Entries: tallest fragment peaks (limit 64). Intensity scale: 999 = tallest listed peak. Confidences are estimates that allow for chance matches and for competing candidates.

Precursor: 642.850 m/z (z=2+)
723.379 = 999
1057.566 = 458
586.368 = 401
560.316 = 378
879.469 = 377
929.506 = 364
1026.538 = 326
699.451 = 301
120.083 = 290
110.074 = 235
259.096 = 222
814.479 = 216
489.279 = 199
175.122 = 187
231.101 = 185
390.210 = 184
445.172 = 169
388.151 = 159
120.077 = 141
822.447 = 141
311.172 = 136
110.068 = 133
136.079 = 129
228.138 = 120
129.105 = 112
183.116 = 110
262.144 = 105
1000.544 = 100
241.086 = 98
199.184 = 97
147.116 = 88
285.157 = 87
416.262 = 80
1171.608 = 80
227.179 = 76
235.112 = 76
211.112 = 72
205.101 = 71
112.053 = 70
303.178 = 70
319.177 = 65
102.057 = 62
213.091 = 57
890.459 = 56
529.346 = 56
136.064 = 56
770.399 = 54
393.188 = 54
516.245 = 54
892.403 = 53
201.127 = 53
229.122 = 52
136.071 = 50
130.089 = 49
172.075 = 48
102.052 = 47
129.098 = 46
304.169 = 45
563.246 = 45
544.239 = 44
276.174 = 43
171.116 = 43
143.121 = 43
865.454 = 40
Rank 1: LNGADDLGLIQR, very high, 99%
Matched intensity: 24%; Bonds covered: 10 of 11; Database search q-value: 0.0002; Neutral mass: 1283.685 Da; Termini: one end was not made by the enzyme
Annotated peaks: y2 (303.178) | y3 (416.262) | y4 (529.346) | y5 (586.368) | y6 (699.451) | y7 (814.479) | y8 (929.506) | y9 (1000.544) | y10 (1057.566) | y11 (1171.608) | b3 (285.157)

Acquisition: enzyme=trypsin. Fragmentation = HCD.